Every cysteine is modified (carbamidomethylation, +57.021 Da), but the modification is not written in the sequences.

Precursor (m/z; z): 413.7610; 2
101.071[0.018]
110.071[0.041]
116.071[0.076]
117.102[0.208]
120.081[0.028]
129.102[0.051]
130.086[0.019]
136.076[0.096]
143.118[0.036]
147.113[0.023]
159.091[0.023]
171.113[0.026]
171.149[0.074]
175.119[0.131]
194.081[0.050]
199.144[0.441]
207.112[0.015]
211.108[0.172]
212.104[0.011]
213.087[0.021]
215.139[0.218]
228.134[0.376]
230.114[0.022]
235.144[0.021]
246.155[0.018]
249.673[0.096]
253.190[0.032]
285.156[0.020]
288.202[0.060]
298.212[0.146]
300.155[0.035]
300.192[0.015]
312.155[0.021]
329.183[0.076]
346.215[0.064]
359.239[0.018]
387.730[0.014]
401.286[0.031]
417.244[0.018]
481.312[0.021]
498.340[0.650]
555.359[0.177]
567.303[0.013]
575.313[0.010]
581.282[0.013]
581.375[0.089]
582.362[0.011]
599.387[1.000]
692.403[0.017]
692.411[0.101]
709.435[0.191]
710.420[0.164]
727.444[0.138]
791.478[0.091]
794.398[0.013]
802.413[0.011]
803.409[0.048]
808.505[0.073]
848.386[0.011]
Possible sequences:
* VQTPLLR (confidence 0.99)
Chemical formula: C37H67N11O10
Calculated mass: 825.5072 Da
Matched intensity: 57%
Cleavages seen: 6 of 6
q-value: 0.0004
Organism: Homo sapiens
Neutral mass: 825.507 Da
Order not fixed by the main ion series: none
Annotated peaks: 101.071 (immonium Q), 175.119 (y1), 211.108 (b2-NH3), 212.104 (QT-H2O internal), 228.134 (b2), 230.114 (QT internal), 249.673 (y4^2+), 288.202 (y2), 312.155 (b3-NH3), 329.183 (b3), 401.286 (y3), 481.312 (y4-NH3), 498.340 (y4), 581.375 (y5-H2O), 582.362 (y5-NH3), 599.387 (y5), 709.435 (y6-H2O), 710.420 (y6-NH3), 727.444 (y6)

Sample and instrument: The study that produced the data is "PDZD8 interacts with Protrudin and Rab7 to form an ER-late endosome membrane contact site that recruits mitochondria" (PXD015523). The sample under study is from Homo sapiens. Sample conditions: strain: HCT116; material: cells; treatment: DSP crosslinking; extract: immunoprecipitation, on-bead tryptic digest. For digestion, trypsin was used. The peptides were measured on Q Exactive Plus. Processing: isotope clusters collapsed and converted to charge 1; other peaks left as measured.